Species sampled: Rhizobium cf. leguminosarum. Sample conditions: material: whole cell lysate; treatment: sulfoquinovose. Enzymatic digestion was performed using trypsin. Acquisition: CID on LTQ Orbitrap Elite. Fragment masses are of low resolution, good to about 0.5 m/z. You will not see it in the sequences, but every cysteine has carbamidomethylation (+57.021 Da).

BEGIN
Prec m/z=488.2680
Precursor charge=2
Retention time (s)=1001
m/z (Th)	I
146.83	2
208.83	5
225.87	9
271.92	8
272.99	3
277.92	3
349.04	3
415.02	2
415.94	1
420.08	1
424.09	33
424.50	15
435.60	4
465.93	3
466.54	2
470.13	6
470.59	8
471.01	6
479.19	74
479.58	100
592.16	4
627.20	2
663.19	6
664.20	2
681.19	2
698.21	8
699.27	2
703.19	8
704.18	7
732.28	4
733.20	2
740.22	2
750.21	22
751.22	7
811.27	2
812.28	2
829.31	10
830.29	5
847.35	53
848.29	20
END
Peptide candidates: {"KPSATAAAMK": 0.99}
Precursor error: -0.5 ppm
Cleavages seen: 8 of 9
Measured neutral mass: 974.521 Da
Order taken from the database: T5-A6
Assignments:
225.87: b2+
277.92: y2+
349.04: y3+
420.08: y4+
424.09: y9++
479.58: parent-H2O++
592.16: y6+
627.20: b7+
663.19: y7+
664.20: y7+ 13C
681.19: b8-NH3+
698.21: b8+
699.27: b8+ 13C
732.28: y8-H2O+
750.21: y8+
751.22: y8+ 13C
811.27: b9-H2O+
812.28: b9-NH3+
829.31: b9+
847.35: y9+
848.29: y9+ 13C